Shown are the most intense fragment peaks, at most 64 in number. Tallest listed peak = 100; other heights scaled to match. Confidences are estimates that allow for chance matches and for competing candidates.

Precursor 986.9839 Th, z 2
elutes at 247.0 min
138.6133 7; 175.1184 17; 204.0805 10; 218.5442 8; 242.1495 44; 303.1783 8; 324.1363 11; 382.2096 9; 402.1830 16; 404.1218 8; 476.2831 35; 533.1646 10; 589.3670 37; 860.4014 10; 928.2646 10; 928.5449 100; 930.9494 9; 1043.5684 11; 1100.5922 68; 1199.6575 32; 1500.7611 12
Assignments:
- y1, 175.12
- y4, 476.28
- y5, 589.37
- y8, 928.54
- y9, 1043.57
- y10, 1100.59
- y11, 1199.66
- y14, 1500.76
- b2, 242.15
- b3, 402.18
- int(C[Carbamidomethyl]AGD), 404.12
Suggested sequence: LQC[Carbamidomethyl]AGDEVGDPLEISTLR
Chance of being right: 0.99
Formula: C82H137N23O31S
Theoretical neutral mass: 1971.9572 Da
Matched intensity: 81%
Backbone bonds with an ion: 10 of 17
Measured neutral mass: 1971.953 Da
Stretches of unproven order: L1-Q2, G5-E7, P11-E13, S15-L17

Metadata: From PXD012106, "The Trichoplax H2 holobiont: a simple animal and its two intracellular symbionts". Sample organism: Trichoplax sp. H2. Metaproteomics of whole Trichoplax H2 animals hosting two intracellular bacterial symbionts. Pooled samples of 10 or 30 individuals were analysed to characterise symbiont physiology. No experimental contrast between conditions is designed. Sample conditions: material: whole animals. Proteins were subjected to digestion with trypsin. The instrument was Q Exactive, and the fragmentation method was HCD.